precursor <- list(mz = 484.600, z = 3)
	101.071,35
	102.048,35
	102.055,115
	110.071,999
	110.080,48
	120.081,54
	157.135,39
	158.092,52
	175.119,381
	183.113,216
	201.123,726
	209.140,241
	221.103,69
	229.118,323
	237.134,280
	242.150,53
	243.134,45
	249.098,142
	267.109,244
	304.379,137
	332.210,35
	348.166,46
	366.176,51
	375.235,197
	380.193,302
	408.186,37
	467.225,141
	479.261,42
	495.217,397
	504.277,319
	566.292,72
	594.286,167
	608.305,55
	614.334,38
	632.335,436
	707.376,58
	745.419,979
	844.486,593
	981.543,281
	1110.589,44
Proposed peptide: IDLEHVLQESLR [very strong, 99%]
Modifications: none; Elemental formula: C63H106N18O21; Calculated mass: 1450.7780 Da; Matched intensity: 87%; Backbone bonds with an ion: 9 of 11; Protein: UBX domain-containing protein (PCOR1329_LOCUS67624, A0ABN9WLI6); Measured neutral mass: 1450.778 Da; Order taken from the database: I1-D2, S10-L11
Fragment ions: 101.071 [immonium Q], 102.055 [immonium E], 110.071 [immonium H], 158.092 [y1-NH3], 175.119 [y1], 201.123 [a2], 209.140 [int. HV-CO], 229.118 [b2], 237.134 [int. HV], 242.150 [int. LQ], 243.134 [int. LE], 249.098 [int. EH-H2O], 267.109 [int. EH], 348.166 [int. EHV-H2O], 366.176 [int. EHV], 375.235 [y3], 380.193 [int. LEH], 479.261 [int. LEHV], 495.217 [int. DLEH], 504.277 [y4], 608.305 [b5], 632.335 [y5], 707.376 [b6], 745.419 [y6], 844.486 [y7], 981.543 [y8], 1110.589 [y9]

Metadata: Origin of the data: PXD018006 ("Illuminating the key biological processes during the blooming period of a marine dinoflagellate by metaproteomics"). Taxonomy: Prorocentrum donghaiense. The sample: material: cells (field phytoplankton); setting: coastal sea, dinoflagellate bloom area; extract: tryptic peptides, high-pH reversed-phase fraction. The digesting enzyme was trypsin. Fragmentation was carried out by HCD, with Q Exactive HF as the instrument.